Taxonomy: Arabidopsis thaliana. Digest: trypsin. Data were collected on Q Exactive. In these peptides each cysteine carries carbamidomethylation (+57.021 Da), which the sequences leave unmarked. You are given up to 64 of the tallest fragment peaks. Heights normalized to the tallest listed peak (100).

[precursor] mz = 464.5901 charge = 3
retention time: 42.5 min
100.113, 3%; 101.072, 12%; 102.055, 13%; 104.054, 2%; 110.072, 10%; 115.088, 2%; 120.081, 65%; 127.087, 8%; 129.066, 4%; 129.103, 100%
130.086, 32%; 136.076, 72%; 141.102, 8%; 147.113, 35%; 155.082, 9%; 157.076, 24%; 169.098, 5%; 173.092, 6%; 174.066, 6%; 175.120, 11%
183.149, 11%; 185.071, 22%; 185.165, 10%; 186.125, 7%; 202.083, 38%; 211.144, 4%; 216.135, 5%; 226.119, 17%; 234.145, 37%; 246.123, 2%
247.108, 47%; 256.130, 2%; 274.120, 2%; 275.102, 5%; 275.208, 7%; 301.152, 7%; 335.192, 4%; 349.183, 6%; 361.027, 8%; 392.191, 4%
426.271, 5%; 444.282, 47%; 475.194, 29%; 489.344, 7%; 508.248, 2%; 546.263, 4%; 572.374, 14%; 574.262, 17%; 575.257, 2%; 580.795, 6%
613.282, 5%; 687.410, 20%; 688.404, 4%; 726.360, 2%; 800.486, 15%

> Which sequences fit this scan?
QYSNVLDKPLSK
P(correct): 99%

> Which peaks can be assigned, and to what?
y1	147.11
y2	234.15
y4	444.28
y5	572.37
y6	687.41
y7	800.49
y1-H2O	129.10
y1-NH3	130.09
y2-H2O	216.14
y4-H2O	426.27
b2-H2O	274.12
b2-NH3	275.10
b4-H2O	475.19
b5-H2O	574.26
a1	101.07
int. PL-CO	183.15
int. SN	202.08
int. PL	211.14
int. SNV	301.15
imm Y	136.08

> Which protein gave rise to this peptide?
Trafficking protein particle complex subunit (TRAPPC5, Q9FGU1), residues 9 to 20.

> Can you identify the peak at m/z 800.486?
Identity of m/z 800.486: y7 - the last 7 residues (LDKPLSK), charge 1+.